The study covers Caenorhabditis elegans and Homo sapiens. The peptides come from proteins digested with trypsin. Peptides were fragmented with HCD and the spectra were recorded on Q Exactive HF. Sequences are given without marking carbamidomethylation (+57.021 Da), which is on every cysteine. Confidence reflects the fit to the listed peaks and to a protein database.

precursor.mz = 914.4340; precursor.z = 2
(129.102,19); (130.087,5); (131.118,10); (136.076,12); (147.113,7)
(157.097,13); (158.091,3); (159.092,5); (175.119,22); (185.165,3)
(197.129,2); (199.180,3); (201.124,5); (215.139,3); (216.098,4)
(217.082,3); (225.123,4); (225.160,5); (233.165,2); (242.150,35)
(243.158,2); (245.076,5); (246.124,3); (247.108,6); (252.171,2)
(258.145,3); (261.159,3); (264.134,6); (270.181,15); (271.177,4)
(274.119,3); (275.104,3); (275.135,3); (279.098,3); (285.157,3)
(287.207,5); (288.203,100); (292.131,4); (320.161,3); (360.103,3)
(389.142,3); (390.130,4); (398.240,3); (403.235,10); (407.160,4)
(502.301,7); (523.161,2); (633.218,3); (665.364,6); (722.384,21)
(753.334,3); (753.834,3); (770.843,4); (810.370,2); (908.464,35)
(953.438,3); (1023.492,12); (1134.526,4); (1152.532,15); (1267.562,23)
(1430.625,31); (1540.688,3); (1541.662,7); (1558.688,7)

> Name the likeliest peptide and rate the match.
GVIQYDEDWGYVDIR
How sure: 0.99

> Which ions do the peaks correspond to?
y2 at 288.203 | internal IQ at 242.150 | y7 at 908.464 | y11 at 1430.625 | y10 at 1267.562 | y1 at 175.119 | y6 at 722.384 | a2 at 129.102 | b3 at 270.181 | y9 at 1152.532 | b2 at 157.097 | imm. Y at 136.076 | y8 at 1023.492 | y3 at 403.235 | y4 at 502.301 | y12-17 at 1541.662 | y12 at 1558.688 | y5 at 665.364 | internal QY-28 at 264.134 | imm. W at 159.092 | internal DE at 245.076 | y2-17 at 271.177 | internal QYD at 407.160 | y12-18^2 at 770.843 | internal QY at 292.131 | y9-18 at 1134.526 | internal DED at 360.103 | b4 at 398.240 | internal DE-28 at 217.082 | y1-17 at 158.091 | internal GYV at 320.161 | internal YD at 279.098 | b3-18 at 252.171

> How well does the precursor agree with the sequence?
The mass error is +3.2 ppm, as the calculated m/z is 914.4310.

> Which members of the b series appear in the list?
b2, b3 and b4.